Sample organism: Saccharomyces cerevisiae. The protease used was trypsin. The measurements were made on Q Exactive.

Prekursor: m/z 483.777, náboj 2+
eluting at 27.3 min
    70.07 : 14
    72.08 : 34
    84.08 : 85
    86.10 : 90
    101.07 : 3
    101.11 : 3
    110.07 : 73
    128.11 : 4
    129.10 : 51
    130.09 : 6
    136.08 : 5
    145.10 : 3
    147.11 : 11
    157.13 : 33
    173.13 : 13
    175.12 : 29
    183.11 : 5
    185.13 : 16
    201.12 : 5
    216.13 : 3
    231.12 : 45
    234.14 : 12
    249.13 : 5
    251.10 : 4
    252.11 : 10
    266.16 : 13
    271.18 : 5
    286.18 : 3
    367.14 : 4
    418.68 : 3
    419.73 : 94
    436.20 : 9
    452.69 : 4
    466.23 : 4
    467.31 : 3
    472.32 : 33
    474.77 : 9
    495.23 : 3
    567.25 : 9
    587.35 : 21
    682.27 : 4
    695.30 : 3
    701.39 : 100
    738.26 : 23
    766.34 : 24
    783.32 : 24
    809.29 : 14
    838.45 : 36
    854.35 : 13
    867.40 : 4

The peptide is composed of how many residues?
Peptide length = 8 residues.

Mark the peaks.
175.12: y1 +R, 472.32: y4 +ALL, 587.35: y5 +D, 701.39: y6 +N, 838.45: y7 +H, 419.73: y7++, 266.16: b2 +KH, 495.23: b4 +ND, 271.18: y2-NH3, 249.13: b2-NH3, 101.11: a1, 474.77: p-H2O++, 157.13: internal AL-CO, 185.13: internal AL, 252.11: internal HN, 367.14: internal HND, 84.08: K-NH3 immonium, 86.10: L/I immonium, 110.07: H immonium

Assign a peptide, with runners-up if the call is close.
KHNDALLR 99%

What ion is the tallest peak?
The signal at m/z 701.39 corresponds to y6, namely the last 6 residues (NDALLR), charge 1+.

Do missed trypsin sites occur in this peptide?
1: after K1.